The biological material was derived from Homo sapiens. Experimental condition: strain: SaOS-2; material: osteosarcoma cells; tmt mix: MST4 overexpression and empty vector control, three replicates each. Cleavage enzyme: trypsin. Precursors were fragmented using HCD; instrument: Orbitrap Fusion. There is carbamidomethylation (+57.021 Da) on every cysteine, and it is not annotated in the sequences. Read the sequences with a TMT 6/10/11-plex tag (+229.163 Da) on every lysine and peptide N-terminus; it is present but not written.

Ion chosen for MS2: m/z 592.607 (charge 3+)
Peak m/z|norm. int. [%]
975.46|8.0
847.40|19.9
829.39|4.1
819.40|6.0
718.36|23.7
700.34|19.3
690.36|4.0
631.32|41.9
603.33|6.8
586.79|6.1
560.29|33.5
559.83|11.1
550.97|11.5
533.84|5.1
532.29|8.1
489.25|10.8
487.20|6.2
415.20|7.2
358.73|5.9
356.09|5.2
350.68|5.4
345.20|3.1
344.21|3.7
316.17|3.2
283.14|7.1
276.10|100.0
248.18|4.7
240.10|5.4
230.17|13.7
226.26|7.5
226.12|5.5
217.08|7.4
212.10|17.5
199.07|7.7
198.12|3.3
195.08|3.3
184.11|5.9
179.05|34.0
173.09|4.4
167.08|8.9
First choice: DSGAASEQATAAPNPC [99%]
Mods: only the fixed ones | Formula: C68[13C]4H115N20[15N]O29S | Share of listed intensity explained: 79% | Protein: Lipase maturation factor 2 (LMF2, Q9BU23) | Organism: Homo sapiens | Observed mass: 1774.799 Da | Specificity: one end was not made by the enzyme | Order not shown by the fragments: S2-G3, A9-A12, P13-N14
Interpreted peaks: int(AT) (173.09), y1 (179.05), int(PN-CO) (184.11), int(SE-H2O) (199.07), int(PN) (212.10), int(SE) (217.08), cleaved tag (230.17), y2 (276.10), int(APN) (283.14), b1 (345.20), y4 (487.20), b3 (489.25), a4 (532.29), b4 (560.29), a5 (603.33), b5 (631.32), a6 (690.36), b6-H2O (700.34), b6 (718.36), a7 (819.40), b7-H2O (829.39), b7 (847.40), b8 (975.46)